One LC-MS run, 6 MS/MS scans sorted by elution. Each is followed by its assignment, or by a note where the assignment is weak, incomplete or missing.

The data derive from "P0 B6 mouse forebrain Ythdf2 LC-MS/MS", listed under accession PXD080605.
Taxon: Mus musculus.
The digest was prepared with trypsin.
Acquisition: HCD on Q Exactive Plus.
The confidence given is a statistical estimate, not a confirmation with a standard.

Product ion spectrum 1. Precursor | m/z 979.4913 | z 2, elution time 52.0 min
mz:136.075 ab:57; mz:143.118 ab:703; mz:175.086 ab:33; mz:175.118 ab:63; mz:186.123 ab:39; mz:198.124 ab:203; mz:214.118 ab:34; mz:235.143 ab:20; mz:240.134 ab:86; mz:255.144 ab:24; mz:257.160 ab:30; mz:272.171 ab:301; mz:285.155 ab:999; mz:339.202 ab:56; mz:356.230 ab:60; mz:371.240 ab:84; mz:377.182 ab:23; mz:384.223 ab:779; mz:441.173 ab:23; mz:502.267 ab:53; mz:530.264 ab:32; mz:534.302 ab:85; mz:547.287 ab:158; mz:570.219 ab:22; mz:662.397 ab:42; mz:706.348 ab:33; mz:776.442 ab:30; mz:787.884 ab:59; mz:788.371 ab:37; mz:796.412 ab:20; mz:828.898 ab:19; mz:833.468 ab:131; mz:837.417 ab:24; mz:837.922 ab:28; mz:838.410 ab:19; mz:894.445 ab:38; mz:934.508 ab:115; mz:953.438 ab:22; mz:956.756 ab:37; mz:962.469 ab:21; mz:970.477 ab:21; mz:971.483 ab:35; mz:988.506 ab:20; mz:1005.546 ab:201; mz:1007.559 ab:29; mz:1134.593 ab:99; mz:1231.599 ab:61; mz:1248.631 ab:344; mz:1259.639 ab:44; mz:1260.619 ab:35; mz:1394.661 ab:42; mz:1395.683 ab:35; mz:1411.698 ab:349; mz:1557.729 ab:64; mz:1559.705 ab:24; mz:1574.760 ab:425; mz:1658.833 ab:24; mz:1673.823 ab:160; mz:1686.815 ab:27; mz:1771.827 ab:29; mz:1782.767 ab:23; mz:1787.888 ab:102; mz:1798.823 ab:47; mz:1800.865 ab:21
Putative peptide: (cam)-INVYYNEATGNKYVPR, 85%; or something else, 15%
Molecular formula: C88H132N24O27
Precursor error: -0.7 ppm
Intensity explained: 85%
Protein's organism: Mus musculus
Ions assigned:
mz:136.075 ab:57 Imm-Y; mz:143.118 ab:703 a1; mz:175.086 ab:33 ?; mz:175.118 ab:63 y1; mz:186.123 ab:39 int(NV-CO); mz:198.124 ab:203 ?; mz:214.118 ab:34 int(NV); mz:235.143 ab:20 ?; mz:240.134 ab:86 ?; mz:255.144 ab:24 y2-NH3; mz:257.160 ab:30 a2; mz:272.171 ab:301 y2; mz:285.155 ab:999 b2; mz:339.202 ab:56 ?; mz:356.230 ab:60 a3; mz:371.240 ab:84 y3; mz:377.182 ab:23 int(NVY); mz:384.223 ab:779 b3; mz:441.173 ab:23 int(YYN); mz:502.267 ab:53 ?; mz:530.264 ab:32 b4-NH3; mz:534.302 ab:85 y4; mz:547.287 ab:158 b4; mz:570.219 ab:22 int(YYNE); mz:662.397 ab:42 y5; mz:706.348 ab:33 y12²⁺; mz:776.442 ab:30 y6; mz:787.884 ab:59 y13²⁺; mz:788.371 ab:37 ?; mz:796.412 ab:20 ?; mz:828.898 ab:19 y14-NH3²⁺; mz:833.468 ab:131 y7; mz:837.417 ab:24 y14²⁺; mz:837.922 ab:28 y14²⁺ iso1; mz:838.410 ab:19 ?; mz:894.445 ab:38 y15²⁺; mz:934.508 ab:115 y8; mz:953.438 ab:22 b7; mz:956.756 ab:37 ?; mz:962.469 ab:21 ?; mz:970.477 ab:21 precursor-H2O²⁺; mz:971.483 ab:35 ?; mz:988.506 ab:20 ?; mz:1005.546 ab:201 y9; mz:1007.559 ab:29 ?; mz:1134.593 ab:99 y10; mz:1231.599 ab:61 y11-NH3; mz:1248.631 ab:344 y11; mz:1259.639 ab:44 ?; mz:1260.619 ab:35 ?; mz:1394.661 ab:42 y12-NH3; mz:1395.683 ab:35 ?; mz:1411.698 ab:349 y12; mz:1557.729 ab:64 y13-NH3; mz:1559.705 ab:24 ?; mz:1574.760 ab:425 y13; mz:1658.833 ab:24 ?; mz:1673.823 ab:160 y14; mz:1686.815 ab:27 b14; mz:1771.827 ab:29 ?; mz:1782.767 ab:23 ?; mz:1787.888 ab:102 ?; mz:1798.823 ab:47 ?; mz:1800.865 ab:21 ?

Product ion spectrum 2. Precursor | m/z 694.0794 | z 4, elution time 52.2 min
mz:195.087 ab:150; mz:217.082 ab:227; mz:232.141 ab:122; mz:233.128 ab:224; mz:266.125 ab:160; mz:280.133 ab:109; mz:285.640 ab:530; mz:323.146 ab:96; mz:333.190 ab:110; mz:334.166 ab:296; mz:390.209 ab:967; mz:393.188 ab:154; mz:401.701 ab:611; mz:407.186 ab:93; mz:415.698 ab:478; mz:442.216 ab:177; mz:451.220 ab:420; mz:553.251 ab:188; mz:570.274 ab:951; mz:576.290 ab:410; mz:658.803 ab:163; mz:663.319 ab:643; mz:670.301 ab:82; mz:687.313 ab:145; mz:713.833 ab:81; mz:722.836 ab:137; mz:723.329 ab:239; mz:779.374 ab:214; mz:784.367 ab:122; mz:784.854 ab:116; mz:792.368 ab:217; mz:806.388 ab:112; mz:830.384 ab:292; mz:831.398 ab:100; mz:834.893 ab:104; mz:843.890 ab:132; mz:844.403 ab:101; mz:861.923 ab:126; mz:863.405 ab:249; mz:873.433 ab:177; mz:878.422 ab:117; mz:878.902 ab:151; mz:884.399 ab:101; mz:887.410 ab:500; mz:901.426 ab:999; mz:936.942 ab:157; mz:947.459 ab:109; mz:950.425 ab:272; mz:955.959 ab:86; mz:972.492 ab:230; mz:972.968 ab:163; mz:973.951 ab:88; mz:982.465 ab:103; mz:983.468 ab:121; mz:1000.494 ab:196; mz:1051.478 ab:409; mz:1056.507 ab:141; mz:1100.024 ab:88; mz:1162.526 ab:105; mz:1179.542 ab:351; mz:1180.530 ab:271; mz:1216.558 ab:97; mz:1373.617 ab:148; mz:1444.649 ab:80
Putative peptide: (cam)-NNRQPYAVSELAGHQTSAESWGTGR, 65%; or something else, 35%
Ions assigned:
mz:195.087 ab:150 int(GH); mz:217.082 ab:227 int(SE); mz:232.141 ab:122 y2; mz:233.128 ab:224 ?; mz:266.125 ab:160 int(HQ); mz:280.133 ab:109 y5-NH3²⁺; mz:285.640 ab:530 b4²⁺; mz:323.146 ab:96 int(GHQ); mz:333.190 ab:110 y3; mz:334.166 ab:296 b5²⁺; mz:390.209 ab:967 y4; mz:393.188 ab:154 ?; mz:401.701 ab:611 ?; mz:407.186 ab:93 b6-NH3²⁺; mz:415.698 ab:478 b6²⁺; mz:442.216 ab:177 b3; mz:451.220 ab:420 b7²⁺; mz:553.251 ab:188 b4-NH3; mz:570.274 ab:951 b4; mz:576.290 ab:410 y5; mz:658.803 ab:163 y12²⁺; mz:663.319 ab:643 y6; mz:670.301 ab:82 ?; mz:687.313 ab:145 y13²⁺; mz:713.833 ab:81 y14-H2O²⁺; mz:722.836 ab:137 y14²⁺; mz:723.329 ab:239 ?; mz:779.374 ab:214 y15²⁺; mz:784.367 ab:122 ?; mz:784.854 ab:116 ?; mz:792.368 ab:217 y7; mz:806.388 ab:112 ?; mz:830.384 ab:292 b6; mz:831.398 ab:100 ?; mz:834.893 ab:104 y16-H2O²⁺; mz:843.890 ab:132 y16²⁺; mz:844.403 ab:101 ?; mz:861.923 ab:126 b15²⁺; mz:863.405 ab:249 y8; mz:873.433 ab:177 a7; mz:878.422 ab:117 ?; mz:878.902 ab:151 y17-NH3²⁺; mz:884.399 ab:101 b7-NH3; mz:887.410 ab:500 y17²⁺; mz:901.426 ab:999 b7; mz:936.942 ab:157 y18²⁺; mz:947.459 ab:109 ?; mz:950.425 ab:272 y9; mz:955.959 ab:86 b17²⁺; mz:972.492 ab:230 ?; mz:972.968 ab:163 ?; mz:973.951 ab:88 ?; mz:982.465 ab:103 b18-H2O²⁺; mz:983.468 ab:121 b8-NH3; mz:1000.494 ab:196 b8; mz:1051.478 ab:409 y10; mz:1056.507 ab:141 ?; mz:1100.024 ab:88 ?; mz:1162.526 ab:105 y11-NH3; mz:1179.542 ab:351 y11; mz:1180.530 ab:271 ?; mz:1216.558 ab:97 b10; mz:1373.617 ab:148 y13; mz:1444.649 ab:80 y14

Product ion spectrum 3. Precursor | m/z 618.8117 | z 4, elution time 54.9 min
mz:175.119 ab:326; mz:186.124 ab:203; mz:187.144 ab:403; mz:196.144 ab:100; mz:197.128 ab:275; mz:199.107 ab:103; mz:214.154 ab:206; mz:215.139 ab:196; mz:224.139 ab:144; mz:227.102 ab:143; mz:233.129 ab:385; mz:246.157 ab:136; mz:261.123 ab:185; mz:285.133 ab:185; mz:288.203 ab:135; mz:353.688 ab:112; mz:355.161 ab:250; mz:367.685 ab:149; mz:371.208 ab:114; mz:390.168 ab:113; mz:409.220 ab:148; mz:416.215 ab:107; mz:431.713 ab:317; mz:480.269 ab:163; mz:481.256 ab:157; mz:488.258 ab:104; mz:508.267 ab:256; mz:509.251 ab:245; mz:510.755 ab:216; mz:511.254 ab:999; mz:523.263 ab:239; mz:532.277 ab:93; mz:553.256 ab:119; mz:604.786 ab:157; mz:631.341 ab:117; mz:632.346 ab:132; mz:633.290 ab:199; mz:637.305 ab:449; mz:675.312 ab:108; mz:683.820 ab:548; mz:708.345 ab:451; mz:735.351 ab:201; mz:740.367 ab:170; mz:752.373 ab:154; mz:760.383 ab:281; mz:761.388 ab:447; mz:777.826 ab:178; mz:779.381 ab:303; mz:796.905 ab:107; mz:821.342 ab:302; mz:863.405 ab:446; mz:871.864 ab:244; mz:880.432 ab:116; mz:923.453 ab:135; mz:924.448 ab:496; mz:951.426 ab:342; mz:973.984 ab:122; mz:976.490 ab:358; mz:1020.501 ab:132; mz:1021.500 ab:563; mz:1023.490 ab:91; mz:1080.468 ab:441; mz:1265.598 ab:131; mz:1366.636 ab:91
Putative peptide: QLFHPEQLITGKED(cam)AANNYAR, 70%; or QLFHPEQLITGKE(cam)DAANNYAR, 5%; or something else, 25%
Ions assigned, assuming the first:
mz:175.119 ab:326 y1; mz:186.124 ab:203 int(GK); mz:187.144 ab:403 int(IT-CO); mz:196.144 ab:100 ?; mz:197.128 ab:275 int(IT-H2O); mz:199.107 ab:103 int(PE-CO); mz:214.154 ab:206 a2; mz:215.139 ab:196 int(IT); mz:224.139 ab:144 b2-H2O; mz:227.102 ab:143 int(PE); mz:233.129 ab:385 ?; mz:246.157 ab:136 y2; mz:261.123 ab:185 ?; mz:285.133 ab:185 int(FH); mz:288.203 ab:135 ?; mz:353.688 ab:112 ?; mz:355.161 ab:250 int(PEQ); mz:367.685 ab:149 b6-H2O²⁺; mz:371.208 ab:114 b3-H2O; mz:390.168 ab:113 ?; mz:409.220 ab:148 y3; mz:416.215 ab:107 int(TGKE); mz:431.713 ab:317 b7-H2O²⁺; mz:480.269 ab:163 ?; mz:481.256 ab:157 ?; mz:488.258 ab:104 b8-H2O²⁺; mz:508.267 ab:256 b4-H2O; mz:509.251 ab:245 b4-NH3; mz:510.755 ab:216 ?; mz:511.254 ab:999 ?; mz:523.263 ab:239 y4; mz:532.277 ab:93 ?; mz:553.256 ab:119 ?; mz:604.786 ab:157 y10²⁺; mz:631.341 ab:117 ?; mz:632.346 ab:132 ?; mz:633.290 ab:199 ?; mz:637.305 ab:449 y5; mz:675.312 ab:108 y12-NH3²⁺; mz:683.820 ab:548 y12²⁺; mz:708.345 ab:451 y6; mz:735.351 ab:201 b6-NH3; mz:740.367 ab:170 y13²⁺; mz:752.373 ab:154 b6; mz:760.383 ab:281 ?; mz:761.388 ab:447 ?; mz:777.826 ab:178 ?; mz:779.381 ab:303 y7; mz:796.905 ab:107 y14²⁺; mz:821.342 ab:302 ?; mz:863.405 ab:446 b7-NH3; mz:871.864 ab:244 ?; mz:880.432 ab:116 b7; mz:923.453 ab:135 ?; mz:924.448 ab:496 ?; mz:951.426 ab:342 y8; mz:973.984 ab:122 y17²⁺; mz:976.490 ab:358 b8-NH3; mz:1020.501 ab:132 ?; mz:1021.500 ab:563 ?; mz:1023.490 ab:91 ?; mz:1080.468 ab:441 y9; mz:1265.598 ab:131 y11; mz:1366.636 ab:91 y12

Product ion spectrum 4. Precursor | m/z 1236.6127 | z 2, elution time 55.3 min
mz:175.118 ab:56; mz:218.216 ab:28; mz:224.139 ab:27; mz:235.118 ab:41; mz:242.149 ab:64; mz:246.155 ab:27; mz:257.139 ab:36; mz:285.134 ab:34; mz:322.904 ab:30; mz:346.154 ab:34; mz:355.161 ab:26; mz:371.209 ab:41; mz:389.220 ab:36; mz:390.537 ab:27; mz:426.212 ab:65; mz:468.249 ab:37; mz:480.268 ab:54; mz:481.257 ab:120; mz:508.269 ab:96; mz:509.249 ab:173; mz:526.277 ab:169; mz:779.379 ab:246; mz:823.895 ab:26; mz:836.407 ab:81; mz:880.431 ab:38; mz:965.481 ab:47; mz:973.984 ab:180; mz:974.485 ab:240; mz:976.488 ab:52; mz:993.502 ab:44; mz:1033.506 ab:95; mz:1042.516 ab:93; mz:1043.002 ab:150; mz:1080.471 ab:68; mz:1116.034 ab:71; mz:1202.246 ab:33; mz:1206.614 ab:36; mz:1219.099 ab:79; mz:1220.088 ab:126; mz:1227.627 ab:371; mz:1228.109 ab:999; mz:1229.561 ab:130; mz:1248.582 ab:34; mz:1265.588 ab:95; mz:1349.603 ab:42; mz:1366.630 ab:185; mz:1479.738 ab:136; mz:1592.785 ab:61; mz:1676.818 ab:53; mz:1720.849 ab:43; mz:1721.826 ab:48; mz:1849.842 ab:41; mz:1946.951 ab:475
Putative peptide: QLFHPEQLITGKE(cam)DAANNYAR, 45%; or QLFHPEQLITGKED(cam)AANNYAR, 30%; or something else, 25%
Ions assigned, assuming the first:
mz:175.118 ab:56 y1; mz:218.216 ab:28 ?; mz:224.139 ab:27 b2-H2O; mz:235.118 ab:41 int(HP); mz:242.149 ab:64 b2; mz:246.155 ab:27 y2; mz:257.139 ab:36 int(FH-CO); mz:285.134 ab:34 int(FH); mz:322.904 ab:30 ?; mz:346.154 ab:34 ?; mz:355.161 ab:26 int(PEQ); mz:371.209 ab:41 b3-H2O; mz:389.220 ab:36 b3; mz:390.537 ab:27 ?; mz:426.212 ab:65 ?; mz:468.249 ab:37 ?; mz:480.268 ab:54 ?; mz:481.257 ab:120 ?; mz:508.269 ab:96 b4-H2O; mz:509.249 ab:173 b4-NH3; mz:526.277 ab:169 b4; mz:779.379 ab:246 y7; mz:823.895 ab:26 ?; mz:836.407 ab:81 ?; mz:880.431 ab:38 b7; mz:965.481 ab:47 y17-NH3²⁺; mz:973.984 ab:180 y17²⁺; mz:974.485 ab:240 y17²⁺ iso1; mz:976.488 ab:52 b8-NH3; mz:993.502 ab:44 b8; mz:1033.506 ab:95 y18-H2O²⁺; mz:1042.516 ab:93 y18²⁺; mz:1043.002 ab:150 ?; mz:1080.471 ab:68 y9; mz:1116.034 ab:71 y19²⁺; mz:1202.246 ab:33 ?; mz:1206.614 ab:36 ?; mz:1219.099 ab:79 ?; mz:1220.088 ab:126 ?; mz:1227.627 ab:371 precursor-H2O²⁺; mz:1228.109 ab:999 precursor-NH3²⁺; mz:1229.561 ab:130 ?; mz:1248.582 ab:34 ?; mz:1265.588 ab:95 y11; mz:1349.603 ab:42 y12-NH3; mz:1366.630 ab:185 y12; mz:1479.738 ab:136 y13; mz:1592.785 ab:61 y14; mz:1676.818 ab:53 b14-NH3; mz:1720.849 ab:43 y15; mz:1721.826 ab:48 ?; mz:1849.842 ab:41 ?; mz:1946.951 ab:475 y17

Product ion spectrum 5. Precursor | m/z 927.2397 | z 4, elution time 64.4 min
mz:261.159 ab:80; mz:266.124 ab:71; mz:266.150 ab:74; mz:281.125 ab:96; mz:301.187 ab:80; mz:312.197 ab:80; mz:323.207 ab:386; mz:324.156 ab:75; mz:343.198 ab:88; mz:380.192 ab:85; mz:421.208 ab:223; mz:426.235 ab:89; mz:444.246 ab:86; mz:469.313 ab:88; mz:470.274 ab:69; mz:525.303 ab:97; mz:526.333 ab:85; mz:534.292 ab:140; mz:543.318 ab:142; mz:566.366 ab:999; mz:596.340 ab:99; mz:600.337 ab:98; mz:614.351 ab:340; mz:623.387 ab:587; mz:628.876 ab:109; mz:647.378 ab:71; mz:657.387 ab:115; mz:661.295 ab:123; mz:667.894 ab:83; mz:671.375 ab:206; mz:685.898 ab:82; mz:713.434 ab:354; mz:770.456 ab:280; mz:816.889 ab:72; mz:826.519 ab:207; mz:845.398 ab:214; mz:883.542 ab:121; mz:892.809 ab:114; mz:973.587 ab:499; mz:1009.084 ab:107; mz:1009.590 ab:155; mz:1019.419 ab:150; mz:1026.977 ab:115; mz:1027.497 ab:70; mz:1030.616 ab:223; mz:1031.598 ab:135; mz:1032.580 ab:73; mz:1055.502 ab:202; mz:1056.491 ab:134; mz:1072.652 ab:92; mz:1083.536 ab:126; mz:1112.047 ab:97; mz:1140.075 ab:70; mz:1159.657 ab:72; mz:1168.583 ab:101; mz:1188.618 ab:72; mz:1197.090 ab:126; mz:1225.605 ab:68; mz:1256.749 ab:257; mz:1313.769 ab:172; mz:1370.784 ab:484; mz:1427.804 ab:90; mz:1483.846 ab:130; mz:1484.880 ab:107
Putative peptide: VDKTVAPSTC(cam)SK(cam)PTC(cam)PPPELLGGPSVFIFPPKPK, 30%; or VDKTVAPSTC(cam)SKPTC(cam)PPPE(cam)LLGGPSVFIFPPKPK, 5%; or something else, 65%
Ions assigned, assuming the first:
mz:261.159 ab:80 int(FI); mz:266.124 ab:71 ?; mz:266.150 ab:74 ?; mz:281.125 ab:96 ?; mz:301.187 ab:80 ?; mz:312.197 ab:80 ?; mz:323.207 ab:386 int(PPK); mz:324.156 ab:75 int(PPE); mz:343.198 ab:88 b3; mz:380.192 ab:85 ?; mz:421.208 ab:223 int(PPPE); mz:426.235 ab:89 b4-H2O; mz:444.246 ab:86 b4; mz:469.313 ab:88 y4; mz:470.274 ab:69 int(FPPK); mz:525.303 ab:97 b5-H2O; mz:526.333 ab:85 ?; mz:534.292 ab:140 int(PPPEL); mz:543.318 ab:142 b5; mz:566.366 ab:999 y5; mz:596.340 ab:99 b6-H2O; mz:600.337 ab:98 ?; mz:614.351 ab:340 b6; mz:623.387 ab:587 ?; mz:628.876 ab:109 y11²⁺; mz:647.378 ab:71 int(PPPELL); mz:657.387 ab:115 y12²⁺; mz:661.295 ab:123 ?; mz:667.894 ab:83 ?; mz:671.375 ab:206 ?; mz:685.898 ab:82 y13²⁺; mz:713.434 ab:354 y6; mz:770.456 ab:280 ?; mz:816.889 ab:72 ?; mz:826.519 ab:207 y7; mz:845.398 ab:214 b15²⁺; mz:883.542 ab:121 ?; mz:892.809 ab:114 ?; mz:973.587 ab:499 y8; mz:1009.084 ab:107 y19²⁺; mz:1009.590 ab:155 y19²⁺ iso1; mz:1019.419 ab:150 ?; mz:1026.977 ab:115 ?; mz:1027.497 ab:70 ?; mz:1030.616 ab:223 ?; mz:1031.598 ab:135 ?; mz:1032.580 ab:73 ?; mz:1055.502 ab:202 b19²⁺; mz:1056.491 ab:134 ?; mz:1072.652 ab:92 y9; mz:1083.536 ab:126 ?; mz:1112.047 ab:97 b20²⁺; mz:1140.075 ab:70 ?; mz:1159.657 ab:72 ?; mz:1168.583 ab:101 b21²⁺; mz:1188.618 ab:72 ?; mz:1197.090 ab:126 b22²⁺; mz:1225.605 ab:68 b23²⁺; mz:1256.749 ab:257 y11; mz:1313.769 ab:172 y12; mz:1370.784 ab:484 y13; mz:1427.804 ab:90 ?; mz:1483.846 ab:130 y14; mz:1484.880 ab:107 ?

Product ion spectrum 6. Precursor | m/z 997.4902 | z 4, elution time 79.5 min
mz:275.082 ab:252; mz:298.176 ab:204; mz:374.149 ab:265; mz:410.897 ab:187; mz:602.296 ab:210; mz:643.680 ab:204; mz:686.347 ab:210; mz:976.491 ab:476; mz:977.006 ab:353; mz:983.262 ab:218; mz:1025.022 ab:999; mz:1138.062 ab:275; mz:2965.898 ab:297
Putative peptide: NC(cam)VVELNFGQKEEPFFPPPEEFVFIHAVPVE(cam)ER, 20%; or NC(cam)VVELNFGQKEEPFFPPPEEFVFIHAVPVEE(cam)R, 20%; or something else, 60%
Ions assigned, assuming the first:
mz:275.082 ab:252 b2; mz:298.176 ab:204 ?; mz:374.149 ab:265 b3; mz:410.897 ab:187 ?; mz:602.296 ab:210 ?; mz:643.680 ab:204 ?; mz:686.347 ab:210 y5; mz:976.491 ab:476 y16²⁺; mz:977.006 ab:353 ?; mz:983.262 ab:218 ?; mz:1025.022 ab:999 y17²⁺; mz:1138.062 ab:275 ?; mz:2965.898 ab:297 ?